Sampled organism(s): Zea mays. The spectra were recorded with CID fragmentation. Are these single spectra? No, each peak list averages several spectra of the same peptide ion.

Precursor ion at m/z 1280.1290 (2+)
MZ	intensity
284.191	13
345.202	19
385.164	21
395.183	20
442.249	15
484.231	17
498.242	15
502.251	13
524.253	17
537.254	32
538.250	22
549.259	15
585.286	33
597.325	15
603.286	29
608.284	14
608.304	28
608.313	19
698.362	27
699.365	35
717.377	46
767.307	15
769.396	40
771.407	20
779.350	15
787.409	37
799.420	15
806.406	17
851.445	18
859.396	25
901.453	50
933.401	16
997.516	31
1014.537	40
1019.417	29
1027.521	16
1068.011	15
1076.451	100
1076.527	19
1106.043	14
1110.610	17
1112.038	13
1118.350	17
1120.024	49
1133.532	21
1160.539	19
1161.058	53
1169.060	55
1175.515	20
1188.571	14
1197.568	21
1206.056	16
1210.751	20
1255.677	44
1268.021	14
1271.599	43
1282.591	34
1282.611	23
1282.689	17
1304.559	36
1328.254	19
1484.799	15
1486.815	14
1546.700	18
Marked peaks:
y5	537.254
y6 +A	608.304
y8 +NH	859.396
y9 +C(+57.02)	1019.417
y10 +G	1076.451
y11 +V	1175.515
y12 +E	1304.559
b5	502.251
b6 +T	603.286
b8 +IA	787.409
b9 +N	901.453
b10 +L	1014.537
b12 +LQ	1255.677
b22²⁺	1169.060
b23²⁺ +G	1197.568
b5-H2O	484.231
b6-H2O	585.286
b7-H2O	698.362
b8-H2O	769.396
b10-NH3	997.516
b11-NH3	1110.610
b22-NH3²⁺	1160.539
b23-H2O²⁺	1188.571
parent-NH3²⁺	1271.599
y5 iso1	538.250
Leading candidate: TATVETIANLLQEVGC(+57.02)NHAQSVGF, 0.98
Mods: carbamidomethylation on C16 | Formula: C109H175N31O38S | Bonds covered: 14 of 23 | Order not fixed by the main ion series: T1-E5, I7-A8, L11-Q12, N17-H18, Q20-V22